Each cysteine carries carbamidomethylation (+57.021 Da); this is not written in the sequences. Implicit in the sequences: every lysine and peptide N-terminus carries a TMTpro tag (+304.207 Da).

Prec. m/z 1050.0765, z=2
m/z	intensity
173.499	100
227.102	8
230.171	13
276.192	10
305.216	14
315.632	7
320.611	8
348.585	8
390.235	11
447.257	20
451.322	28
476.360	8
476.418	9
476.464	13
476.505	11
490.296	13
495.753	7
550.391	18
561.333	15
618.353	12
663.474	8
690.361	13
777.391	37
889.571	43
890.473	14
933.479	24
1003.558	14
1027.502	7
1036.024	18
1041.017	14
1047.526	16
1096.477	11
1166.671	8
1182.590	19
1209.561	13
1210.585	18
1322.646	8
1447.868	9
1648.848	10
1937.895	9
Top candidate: GQAGWEGGYPEIVK [99%]
Elemental formula: C84[13C]14H149N19[15N]4O27
Matched intensity: 38%
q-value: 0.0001
Neutral mass: 2098.138 Da
Stretches of unproven order: G1-Q2, W5-E6, P10-E11
Identified fragments:
451.322  y(1)
550.391  y(2)
663.474  y(3)
889.571  y(5)
1166.671  y(8)
490.296  b(2)
561.333  b(3)
618.353  b(4)
933.479  b(6)
1047.526  b(8)
1210.585  b(9)
1648.848  b(13)
1182.590  a(9)
305.216  tag ion

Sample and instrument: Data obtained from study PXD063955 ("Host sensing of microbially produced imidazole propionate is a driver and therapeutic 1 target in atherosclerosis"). Species sampled: Mus musculus. Protease used: trypsin. Fragmentation was carried out by HCD, with Orbitrap Fusion as the instrument.